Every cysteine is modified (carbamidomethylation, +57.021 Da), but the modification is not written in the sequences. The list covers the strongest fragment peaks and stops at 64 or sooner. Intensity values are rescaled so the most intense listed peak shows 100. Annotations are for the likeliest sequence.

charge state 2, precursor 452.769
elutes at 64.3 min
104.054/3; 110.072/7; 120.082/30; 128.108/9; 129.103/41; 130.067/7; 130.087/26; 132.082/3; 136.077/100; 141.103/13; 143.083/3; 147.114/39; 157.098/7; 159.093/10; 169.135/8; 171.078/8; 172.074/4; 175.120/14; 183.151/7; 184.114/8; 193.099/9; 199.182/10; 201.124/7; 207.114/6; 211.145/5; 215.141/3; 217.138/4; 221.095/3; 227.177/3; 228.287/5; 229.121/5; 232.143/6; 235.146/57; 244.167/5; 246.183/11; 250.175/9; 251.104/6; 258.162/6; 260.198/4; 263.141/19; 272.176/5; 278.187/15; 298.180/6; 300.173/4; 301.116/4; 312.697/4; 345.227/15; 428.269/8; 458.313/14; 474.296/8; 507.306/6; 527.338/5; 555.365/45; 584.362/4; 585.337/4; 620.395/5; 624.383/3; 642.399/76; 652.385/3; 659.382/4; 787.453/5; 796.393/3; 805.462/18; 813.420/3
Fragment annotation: 175.120 (y1) | 232.143 (y2) | 345.227 (y3) | 458.313 (y4) | 555.365 (y5) | 278.187 (y5++) | 642.399 (y6) | 805.462 (y7) | 263.141 (b2) | 624.383 (y6-H2O) | 312.697 (y6-H2O++) | 787.453 (y7-H2O) | 235.146 (a2) | 183.151 (internal PL-CO) | 199.182 (internal LI-CO) | 211.145 (internal PL) | 227.177 (internal LI) | 251.104 (internal YS) | 298.180 (internal SPL) | 136.077 (imm Y)
Match: VYSPLIGR
Est. probability: 99%
Modifications: none | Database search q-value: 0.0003 | Protein match: Aminotransferase class I/classII large domain-containing protein (101742893, A0A8R2ANJ4) | Organism: Bombyx mori | Order taken from the database: none

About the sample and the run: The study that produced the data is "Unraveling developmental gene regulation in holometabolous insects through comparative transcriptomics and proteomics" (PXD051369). Sample from Bombyx mori. Sample conditions: material: whole animal; time: egg, freshly laid (white); stage: egg. Cleaved with trypsin. Measured on Orbitrap Exploris 480 (HCD).